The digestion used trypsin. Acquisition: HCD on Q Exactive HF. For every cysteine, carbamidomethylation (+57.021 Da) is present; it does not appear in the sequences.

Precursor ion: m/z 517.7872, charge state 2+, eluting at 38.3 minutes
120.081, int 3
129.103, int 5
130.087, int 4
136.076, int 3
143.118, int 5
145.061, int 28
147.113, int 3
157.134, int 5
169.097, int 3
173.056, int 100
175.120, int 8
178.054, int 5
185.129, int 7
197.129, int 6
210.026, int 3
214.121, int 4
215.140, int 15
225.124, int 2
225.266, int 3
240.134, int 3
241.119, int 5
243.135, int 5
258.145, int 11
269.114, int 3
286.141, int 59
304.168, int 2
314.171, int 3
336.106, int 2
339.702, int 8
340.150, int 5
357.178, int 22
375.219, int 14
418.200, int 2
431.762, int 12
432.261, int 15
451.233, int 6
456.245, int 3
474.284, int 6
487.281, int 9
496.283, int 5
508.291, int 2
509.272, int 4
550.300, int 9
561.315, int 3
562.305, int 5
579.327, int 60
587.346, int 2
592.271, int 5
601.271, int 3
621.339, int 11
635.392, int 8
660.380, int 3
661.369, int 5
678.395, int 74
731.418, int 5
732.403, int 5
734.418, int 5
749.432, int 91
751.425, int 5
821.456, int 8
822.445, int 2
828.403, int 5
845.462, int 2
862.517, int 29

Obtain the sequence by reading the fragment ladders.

Precursor neutral mass is 1033.560 Da (m/z 517.7872, charge state 2+).

y ions in order from the C-terminus, measured from water plus a proton (19.018):
y1 147.113: +128.095 = K
y3 432.261: +285.148 = a gap, perhaps E + R, or V + W
y4 579.327: +147.066 = F
y5 678.395: +99.068 = V
y6 749.432: +71.037 = A
y7 862.517: +113.085 = L/I
Taking the last y ion from MH+ leaves 172.05 = a gap, perhaps D + G

b ladder from the N-terminus, baseline proton = 1.007:
b? 173.056: +172.049 = a gap, perhaps D + G
b? 286.141: +113.085 = L/I
b? 357.178: +71.037 = A
b? 456.245: +99.067 = V

What the steps support is [gap 172.049]LAVF[gap 285.148]K; they leave the rest open. I and L are not distinguished.

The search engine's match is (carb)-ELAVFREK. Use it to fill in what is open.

172.049: (carb)-E, 172.048 by calculation
285.148: RE, 285.144 by calculation
Its calculated mass is 1033.556 Da, and the precursor gives 1033.560.

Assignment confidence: 90%
Assignments:
120.08,imm F
129.10,y1-18
130.09,y1-17
145.06,a1
147.11,y1
157.13,internal LA-28
173.06,b1
185.13,internal LA
258.15,a2
286.14,b2
339.70,y5^2
357.18,b3
375.22,y6^2
431.76,y7^2
432.26,y3
456.25,b4
474.28,internal AVFR
509.27,precursor-17^2
561.32,y4-18
562.31,y4-17
579.33,y4
660.38,y5-18
661.37,y5-17
678.40,y5
731.42,y6-18
732.40,y6-17
749.43,y6
862.52,y7